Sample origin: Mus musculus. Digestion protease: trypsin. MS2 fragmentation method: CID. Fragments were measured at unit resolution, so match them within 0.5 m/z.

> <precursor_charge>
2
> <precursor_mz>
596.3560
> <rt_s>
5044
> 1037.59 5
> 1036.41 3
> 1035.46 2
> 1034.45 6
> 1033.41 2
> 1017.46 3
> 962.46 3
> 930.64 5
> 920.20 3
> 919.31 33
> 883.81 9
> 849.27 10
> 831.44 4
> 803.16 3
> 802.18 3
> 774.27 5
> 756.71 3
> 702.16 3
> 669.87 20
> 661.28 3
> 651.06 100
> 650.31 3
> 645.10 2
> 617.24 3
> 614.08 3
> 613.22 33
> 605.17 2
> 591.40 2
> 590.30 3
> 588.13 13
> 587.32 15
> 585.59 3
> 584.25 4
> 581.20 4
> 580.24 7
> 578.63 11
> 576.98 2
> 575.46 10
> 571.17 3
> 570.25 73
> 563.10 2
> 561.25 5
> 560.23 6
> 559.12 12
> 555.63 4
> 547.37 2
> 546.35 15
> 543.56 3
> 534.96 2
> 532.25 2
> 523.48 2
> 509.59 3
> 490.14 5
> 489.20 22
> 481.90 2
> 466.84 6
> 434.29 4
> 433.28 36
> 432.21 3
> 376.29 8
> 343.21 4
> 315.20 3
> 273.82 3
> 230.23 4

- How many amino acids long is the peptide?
  9 residues long.

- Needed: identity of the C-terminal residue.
  It is arginine (R).

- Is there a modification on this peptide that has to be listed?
  Yes. Present: a TMT 6/10/11-plex tag on the N-terminus.

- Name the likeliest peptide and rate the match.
  [+229.1629]-IFNGIGVSR (confidence 99%)

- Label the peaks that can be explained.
  315.20 [a1], 587.32 [precursor-H2O^2], 661.28 [b4], 702.16 [y7], 774.27 [b5], 849.27 [y8], 1017.46 [b8]

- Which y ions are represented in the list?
  y7 and y8.

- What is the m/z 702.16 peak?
  The signal at m/z 702.16 corresponds to y7, namely the last 7 residues (NGIGVSR), charge 1+.

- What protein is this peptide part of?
  Discoidin, CUB and LCCL domain-containing protein 2 (Dcbld2, Q91ZV3), residues 130 to 138.